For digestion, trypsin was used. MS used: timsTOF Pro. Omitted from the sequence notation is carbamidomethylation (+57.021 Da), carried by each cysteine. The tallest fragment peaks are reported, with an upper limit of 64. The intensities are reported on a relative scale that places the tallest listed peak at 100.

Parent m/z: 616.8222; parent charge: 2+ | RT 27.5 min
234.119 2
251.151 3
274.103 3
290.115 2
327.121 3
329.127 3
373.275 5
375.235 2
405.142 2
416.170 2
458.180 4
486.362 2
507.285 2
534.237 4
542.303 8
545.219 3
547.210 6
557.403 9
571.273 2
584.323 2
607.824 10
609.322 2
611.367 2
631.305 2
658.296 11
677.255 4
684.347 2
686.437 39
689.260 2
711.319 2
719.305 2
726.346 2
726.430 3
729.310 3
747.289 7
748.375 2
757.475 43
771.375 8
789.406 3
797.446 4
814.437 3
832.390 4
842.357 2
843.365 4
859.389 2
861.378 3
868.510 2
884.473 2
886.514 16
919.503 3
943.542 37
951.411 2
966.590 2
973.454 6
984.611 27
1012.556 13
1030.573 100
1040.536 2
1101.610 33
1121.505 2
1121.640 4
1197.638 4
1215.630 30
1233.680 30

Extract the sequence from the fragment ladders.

Since the precursor at m/z 616.8222 has charge 2+, its neutral mass is 1231.630 Da.

y ions: C-terminus first, starting mass water plus a proton (19.018):
y 373.275: +354.257 = residues left unassigned
y 486.362: +113.087 = L/I
y 557.403: +71.041 = A
y 686.437: +129.034 = E
y 757.475: +71.038 = A
y 886.514: +129.039 = E
y 943.542: +57.028 = G
y 1030.573: +87.031 = S
y 1101.610: +71.037 = A
End of the y ladder to MH+: 131.03 = M

b series from the N-terminal end, starting value H+ (1.007):
b 290.115: +289.108 = residues left unassigned
b 547.210: +257.095 = a gap consistent with C(+57.02) + P, or E + Q
b 747.289: +200.079 = a gap consistent with A + E
b 973.454: +226.165 = a mass that would fit L/I + L/I
From the last b ion to the whole peptide (MH+, less water): 241.17 = a gap consistent with K + L/I

The complement of y 373.275 lies 113.08 from b 973.454: L/I

Combined: MASGEAEALL<gap 241.17>. These steps give only the mass of each gap. Read L as L or I.

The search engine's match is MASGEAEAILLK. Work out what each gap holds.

The gap of 241.17 is LK, calculated 241.179.
The peptide's calculated mass is 1231.648 Da.

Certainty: very high, 99%
Fragment assignments: 274.103: SGE internal, 290.115: b3, 329.127: b4-H2O, 373.275: y3, 486.362: y4, 507.285: y10-NH3++, 542.303: y11-H2O++, 547.210: b6, 557.403: y5, 607.824: precursor-H2O++, 686.437: y6, 747.289: b8, 757.475: y7, 842.357: b9-H2O, 868.510: y8-H2O, 886.514: y8, 943.542: y9, 973.454: b10, 1012.556: y10-H2O, 1030.573: y10, 1101.610: y11